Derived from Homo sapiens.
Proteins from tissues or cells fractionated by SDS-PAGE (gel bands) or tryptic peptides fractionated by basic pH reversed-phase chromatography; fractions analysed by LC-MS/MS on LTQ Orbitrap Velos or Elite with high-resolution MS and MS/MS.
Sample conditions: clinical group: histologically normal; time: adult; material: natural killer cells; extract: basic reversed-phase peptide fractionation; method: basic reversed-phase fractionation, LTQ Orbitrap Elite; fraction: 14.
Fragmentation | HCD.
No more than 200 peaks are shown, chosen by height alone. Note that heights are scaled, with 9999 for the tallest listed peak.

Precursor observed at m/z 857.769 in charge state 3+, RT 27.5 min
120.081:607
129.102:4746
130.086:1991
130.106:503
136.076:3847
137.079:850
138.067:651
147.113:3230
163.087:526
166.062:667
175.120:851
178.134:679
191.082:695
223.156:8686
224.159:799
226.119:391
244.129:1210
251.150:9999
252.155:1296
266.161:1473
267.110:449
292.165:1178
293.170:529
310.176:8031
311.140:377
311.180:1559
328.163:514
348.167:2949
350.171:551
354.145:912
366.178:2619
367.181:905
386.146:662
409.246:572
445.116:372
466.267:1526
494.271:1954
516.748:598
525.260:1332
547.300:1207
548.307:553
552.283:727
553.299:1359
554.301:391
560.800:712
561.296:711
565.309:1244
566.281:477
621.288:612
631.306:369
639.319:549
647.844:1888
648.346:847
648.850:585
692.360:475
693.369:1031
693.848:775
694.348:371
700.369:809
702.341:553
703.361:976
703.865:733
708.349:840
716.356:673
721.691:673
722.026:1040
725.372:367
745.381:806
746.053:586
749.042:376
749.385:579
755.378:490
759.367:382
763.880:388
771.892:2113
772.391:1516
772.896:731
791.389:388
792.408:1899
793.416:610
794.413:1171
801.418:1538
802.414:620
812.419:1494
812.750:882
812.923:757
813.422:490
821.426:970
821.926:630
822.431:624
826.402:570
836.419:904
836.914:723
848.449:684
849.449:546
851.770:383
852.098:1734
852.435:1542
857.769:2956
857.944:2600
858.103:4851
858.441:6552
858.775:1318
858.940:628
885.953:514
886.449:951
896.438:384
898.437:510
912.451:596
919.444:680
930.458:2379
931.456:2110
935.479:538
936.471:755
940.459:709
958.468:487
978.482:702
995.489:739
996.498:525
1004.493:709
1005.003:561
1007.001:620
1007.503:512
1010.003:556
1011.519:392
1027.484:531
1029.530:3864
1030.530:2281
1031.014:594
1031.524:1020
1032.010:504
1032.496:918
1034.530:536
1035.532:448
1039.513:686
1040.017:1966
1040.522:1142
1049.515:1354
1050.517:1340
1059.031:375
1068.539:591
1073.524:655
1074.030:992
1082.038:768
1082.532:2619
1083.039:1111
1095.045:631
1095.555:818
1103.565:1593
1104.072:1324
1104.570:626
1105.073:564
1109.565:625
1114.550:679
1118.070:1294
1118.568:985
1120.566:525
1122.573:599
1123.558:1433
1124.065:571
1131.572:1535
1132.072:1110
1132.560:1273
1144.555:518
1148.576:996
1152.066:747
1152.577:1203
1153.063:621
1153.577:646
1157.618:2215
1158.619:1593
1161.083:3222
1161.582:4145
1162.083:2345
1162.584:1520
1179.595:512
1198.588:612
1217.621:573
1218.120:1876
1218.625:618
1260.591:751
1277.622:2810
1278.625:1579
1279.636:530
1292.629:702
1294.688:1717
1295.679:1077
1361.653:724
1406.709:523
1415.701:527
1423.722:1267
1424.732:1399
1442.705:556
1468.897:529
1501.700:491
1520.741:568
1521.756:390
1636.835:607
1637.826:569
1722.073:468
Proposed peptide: HLDKAQQNNVEHKVETFSGVYK
Match probability: 0.99
Modifications: none | Elemental formula: C113H175N33O36 | Explained intensity: 71% | Source protein: Small ribosomal subunit protein eS7 (RPS7, P62081) | Protein positions: 157-178 | Observed mass: 2570.285 Da | Residues the ladder does not order: none
Ion assignments:
imm(F) 120.081
y1-H2O 129.102
y1-NH3 130.086
y1-H2O isotope 130.106
imm(Y) 136.076
imm(Y) isotope 137.079
y1 147.113
a2 223.156
a2 isotope 224.159
int. DK 244.129
b2 251.150
b2 isotope 252.155
int. HK 266.161
int. EH 267.110
y2-H2O 292.165
y2-H2O isotope 293.170
y2 310.176
y2 isotope 311.180
int. AQQ 328.163
b3-H2O 348.167
b3 366.178
b3 isotope 367.181
y3 409.246
y4 466.267
b4 494.271
b9-NH3^2+ 516.748
b9^2+ 525.260
b5-H2O 547.300
b5-H2O isotope 548.307
y5 553.299
y5 isotope 554.301
b5 565.309
b10-NH3^2+ 566.281
b11^2+ 639.319
y11^2+ 647.844
y11^2+ isotope 648.346
y11^2+ 2nd isotope 648.850
b6 693.369
y6 700.369
y12-H2O^2+ 703.361
y12-H2O^2+ isotope 703.865
b13^2+ 771.892
b13^2+ isotope 772.391
b13^2+ 2nd isotope 772.896
y7 801.418
b14-H2O^2+ 812.419
b14-H2O^2+ isotope 812.923
b14-H2O^2+ 2nd isotope 813.422
b7 821.426
b7 isotope 822.431
p-H2O^3+ 851.770
p-NH3^3+ 852.098
p-NH3^3+ isotope 852.435
p^3+ 857.769
p^3+ isotope 858.103
p^3+ 2nd isotope 858.441
p^3+ 3rd isotope 858.775
b15^2+ 885.953
b15^2+ isotope 886.449
y8-H2O 912.451
y8 930.458
y8 isotope 931.456
b8 935.479
b16^2+ 936.471
y17-NH3^2+ 995.489
b17^2+ 1010.003
y9-H2O 1011.519
y9 1029.530
y9 isotope 1030.530
y18-NH3^2+ 1031.014
y18-NH3^2+ isotope 1031.524
b9-NH3 1032.496
y18^2+ 1039.513
b9 1049.515
b9 isotope 1050.517
b19-NH3^2+ 1073.524
b19-NH3^2+ isotope 1074.030
b19^2+ 1082.038
y19-NH3^2+ 1095.045
y19-NH3^2+ isotope 1095.555
y19^2+ 1103.565
y19^2+ isotope 1104.072
y19^2+ 2nd isotope 1104.570
y19^2+ 3rd isotope 1105.073
b20-H2O^2+ 1122.573
b20^2+ 1131.572
b20^2+ isotope 1132.072
b10 1148.576
y20-H2O^2+ 1152.066
y20-NH3^2+ 1152.577
y10 1157.618
y10 isotope 1158.619
y20^2+ 1161.083
y20^2+ isotope 1161.582
y20^2+ 2nd isotope 1162.083
y20^2+ 3rd isotope 1162.584
y21^2+ 1217.621
b11-NH3 1260.591
b11 1277.622
b11 isotope 1278.625
b11 2nd isotope 1279.636
y11 1294.688
y12-NH3 1406.709
y12 1423.722
y12 isotope 1424.732
y14 1636.835
y14 isotope 1637.826